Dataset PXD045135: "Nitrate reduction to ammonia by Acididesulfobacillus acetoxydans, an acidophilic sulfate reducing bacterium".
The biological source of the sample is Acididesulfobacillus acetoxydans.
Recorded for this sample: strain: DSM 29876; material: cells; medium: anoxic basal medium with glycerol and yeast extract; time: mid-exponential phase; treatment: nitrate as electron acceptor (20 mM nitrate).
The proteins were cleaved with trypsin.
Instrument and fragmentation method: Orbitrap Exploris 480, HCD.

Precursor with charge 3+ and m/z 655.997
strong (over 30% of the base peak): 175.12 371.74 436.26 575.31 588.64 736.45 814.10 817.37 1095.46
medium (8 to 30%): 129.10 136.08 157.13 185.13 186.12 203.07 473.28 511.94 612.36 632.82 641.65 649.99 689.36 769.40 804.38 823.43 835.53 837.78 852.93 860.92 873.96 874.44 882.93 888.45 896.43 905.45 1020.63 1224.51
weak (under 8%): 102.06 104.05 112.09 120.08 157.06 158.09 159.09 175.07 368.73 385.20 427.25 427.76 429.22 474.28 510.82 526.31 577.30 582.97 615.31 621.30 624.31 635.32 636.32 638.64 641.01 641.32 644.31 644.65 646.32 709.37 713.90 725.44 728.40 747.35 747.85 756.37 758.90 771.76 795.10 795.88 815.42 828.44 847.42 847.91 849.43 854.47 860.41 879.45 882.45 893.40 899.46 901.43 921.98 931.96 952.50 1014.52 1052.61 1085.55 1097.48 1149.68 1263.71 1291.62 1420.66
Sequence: SDTERIDYDEIRNLAR, 0.99
Modifications: none
Elemental formula: C81H132N26O31
Intensity explained: 55%
Backbone bonds with an ion: 10 of 15
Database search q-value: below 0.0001
Source protein: Serine hydroxymethyltransferase (glyA, A0A8S0W6D0)
Species: Acididesulfobacillus acetoxydans
Precursor neutral mass: 1964.969 Da
Marked peaks: 175.12 y1 | 473.28 y4 | 371.74 y6^2 | 436.26 y7^2 | 575.31 y9^2 | 632.82 y10^2 | 689.36 y11^2 | 588.64 y14^3 | 203.07 b2 | 817.37 b7 | 1095.46 b9 | 1224.51 b10 | 747.35 b12^2 | 804.38 b13^2 | 860.92 b14^2 | 896.43 b15^2 | 158.09 y1-NH3 | 612.36 y5-NH3 | 725.44 y6-NH3 | 427.25 y7-H2O^2 | 624.31 y10-NH3^2 | 758.90 y12-NH3^2 | 823.43 y13-NH3^2 | 873.96 y14-NH3^2 | 175.07 a2 | 649.99 precursor-H2O^3 | 102.06 immonium E | 112.09 immonium R-NH3 | 136.08 immonium Y | 747.85 b12^2 M+1
Another precursor seems to contribute: LAGAEIARTEWYNEGKVPLHTLR, 4+, precursor 656.86. Ions: 185.13 b2 | 526.31 y4 | 736.45 y6 | 1020.63 y9 | 1149.68 y10